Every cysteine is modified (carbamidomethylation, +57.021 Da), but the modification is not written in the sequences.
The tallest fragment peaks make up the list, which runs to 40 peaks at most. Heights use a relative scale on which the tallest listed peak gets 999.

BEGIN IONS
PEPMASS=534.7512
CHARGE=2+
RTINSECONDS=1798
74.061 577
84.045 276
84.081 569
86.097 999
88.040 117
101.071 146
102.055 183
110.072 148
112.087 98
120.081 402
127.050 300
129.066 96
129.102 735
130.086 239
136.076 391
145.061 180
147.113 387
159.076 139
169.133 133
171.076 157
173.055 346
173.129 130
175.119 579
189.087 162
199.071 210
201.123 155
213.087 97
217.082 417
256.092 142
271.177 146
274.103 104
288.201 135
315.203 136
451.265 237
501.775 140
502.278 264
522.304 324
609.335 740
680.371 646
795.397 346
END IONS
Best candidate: GDTDASAYIR
Assignment confidence: high
Next best: none close
PTMs: none | Calculated mass: 1067.4884 Da | Share of listed intensity explained: 60% | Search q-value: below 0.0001 | Organism: Phaeocystis antarctica | Order not fixed by the main ion series: G1-D2
Assignments:
m/z 74.061: immonium T
m/z 86.097: immonium L/I
m/z 88.040: immonium D
m/z 112.087: immonium R-NH3
m/z 136.076: immonium Y
m/z 145.061: a2
m/z 159.076: internal AS
m/z 173.055: b2
m/z 175.119: y1
m/z 189.087: internal DT-CO
m/z 199.071: internal DT-H2O
m/z 217.082: internal DT
m/z 256.092: b3-H2O
m/z 271.177: y2-NH3
m/z 274.103: b3
m/z 288.201: y2
m/z 451.265: y3
m/z 522.304: y4
m/z 609.335: y5
m/z 680.371: y6
m/z 795.397: y7

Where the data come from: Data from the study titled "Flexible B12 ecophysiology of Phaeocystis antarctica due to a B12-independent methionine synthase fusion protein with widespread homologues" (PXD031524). Species: Phaeocystis antarctica. Tryptic digests of culture proteins; trap and C18 reverse-phase nano-LC (140 min gradient) on a Q Exactive Orbitrap, data-dependent top-10 MS2, label-free. Digestion of the proteins employed trypsin. The spectra were recorded on Q Exactive.